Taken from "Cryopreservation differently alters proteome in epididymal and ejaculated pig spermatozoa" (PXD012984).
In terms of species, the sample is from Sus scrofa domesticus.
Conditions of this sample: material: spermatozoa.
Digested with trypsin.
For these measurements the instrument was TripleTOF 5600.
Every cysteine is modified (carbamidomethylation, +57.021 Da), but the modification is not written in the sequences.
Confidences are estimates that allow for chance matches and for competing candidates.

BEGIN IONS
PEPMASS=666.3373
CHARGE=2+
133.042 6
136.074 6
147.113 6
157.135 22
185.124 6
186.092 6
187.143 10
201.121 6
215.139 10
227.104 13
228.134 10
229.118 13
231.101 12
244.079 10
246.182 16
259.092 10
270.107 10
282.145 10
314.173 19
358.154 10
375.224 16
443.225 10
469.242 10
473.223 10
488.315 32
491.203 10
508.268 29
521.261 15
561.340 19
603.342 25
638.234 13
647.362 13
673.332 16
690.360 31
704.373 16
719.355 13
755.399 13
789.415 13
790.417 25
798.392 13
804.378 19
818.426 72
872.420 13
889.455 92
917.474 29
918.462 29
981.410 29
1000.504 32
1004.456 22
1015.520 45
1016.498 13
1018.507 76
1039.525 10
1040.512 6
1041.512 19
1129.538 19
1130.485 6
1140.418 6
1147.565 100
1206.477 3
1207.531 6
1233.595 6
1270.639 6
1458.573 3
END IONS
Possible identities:
1. ALEEANTDLEVK [high, 99%]
PTMs: none
Backbone bonds with an ion: 10 of 11
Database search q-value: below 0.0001
Precursor neutral mass: 1330.660 Da
Peak annotations:
  147.113 y1
  246.182 y2
  375.224 y3
  488.315 y4
  603.342 y5
  704.373 y6
  818.426 y7
  889.455 y8
  1018.507 y9
  1147.565 y10
  314.173 b3
  872.420 y8-NH3
  1000.504 y9-H2O
  1129.538 y10-H2O
  157.135 a2
  229.118 int DL
  259.092 int EE